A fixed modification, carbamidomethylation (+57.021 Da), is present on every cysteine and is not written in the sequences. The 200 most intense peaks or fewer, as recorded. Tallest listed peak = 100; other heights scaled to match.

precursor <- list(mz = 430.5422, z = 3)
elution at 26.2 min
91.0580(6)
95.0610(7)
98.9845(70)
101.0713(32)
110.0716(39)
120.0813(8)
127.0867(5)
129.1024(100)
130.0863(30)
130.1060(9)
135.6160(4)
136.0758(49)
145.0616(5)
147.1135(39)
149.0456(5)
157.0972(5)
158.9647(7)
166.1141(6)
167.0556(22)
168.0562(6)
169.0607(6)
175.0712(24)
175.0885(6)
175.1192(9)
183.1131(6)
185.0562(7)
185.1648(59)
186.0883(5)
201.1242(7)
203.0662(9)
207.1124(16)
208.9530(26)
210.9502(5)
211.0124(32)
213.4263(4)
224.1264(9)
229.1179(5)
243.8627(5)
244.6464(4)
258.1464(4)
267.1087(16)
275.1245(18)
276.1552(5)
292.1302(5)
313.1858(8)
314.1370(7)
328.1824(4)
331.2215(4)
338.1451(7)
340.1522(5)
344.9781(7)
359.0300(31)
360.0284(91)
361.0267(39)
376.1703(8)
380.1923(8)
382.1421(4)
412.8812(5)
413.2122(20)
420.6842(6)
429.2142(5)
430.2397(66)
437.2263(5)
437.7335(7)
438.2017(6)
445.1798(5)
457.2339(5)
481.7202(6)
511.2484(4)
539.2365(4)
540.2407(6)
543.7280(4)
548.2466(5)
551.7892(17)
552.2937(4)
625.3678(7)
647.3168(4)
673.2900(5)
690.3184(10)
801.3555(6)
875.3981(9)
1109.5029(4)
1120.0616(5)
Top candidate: VLDSGQYNHEK (prob. 0.99)
Mods: none; Molecular formula: C55H84N16O20; Intensity explained: 38%; Bonds covered: 7 of 10; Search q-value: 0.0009; Precursor neutral mass: 1288.605 Da
Peaks accounted for: immonium Q 101.0713 | immonium H 110.0716 | y1-18 129.1024 | y1-17 130.0863 | y1-18 isotope 130.1060 | immonium Y 136.0758 | y1 147.1135 | a2 185.1648 | y3^2 207.1124 | y2-18 258.1464 | y2 276.1552 | b3 328.1824 | y3 413.2122 | y7^2 438.2017 | y8^2 481.7202 | y9^2 539.2365 | y5-17 673.2900 | y5 690.3184 | y6-17 801.3555 | y7 875.3981

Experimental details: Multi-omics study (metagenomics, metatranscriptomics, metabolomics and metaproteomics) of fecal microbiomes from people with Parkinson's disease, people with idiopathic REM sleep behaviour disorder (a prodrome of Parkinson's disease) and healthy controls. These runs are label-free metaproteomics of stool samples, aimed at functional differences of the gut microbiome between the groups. Recorded for this sample: organism: human gut metagenome; material: feces. Digestion protease: trypsin. Recorded on Q Exactive HF.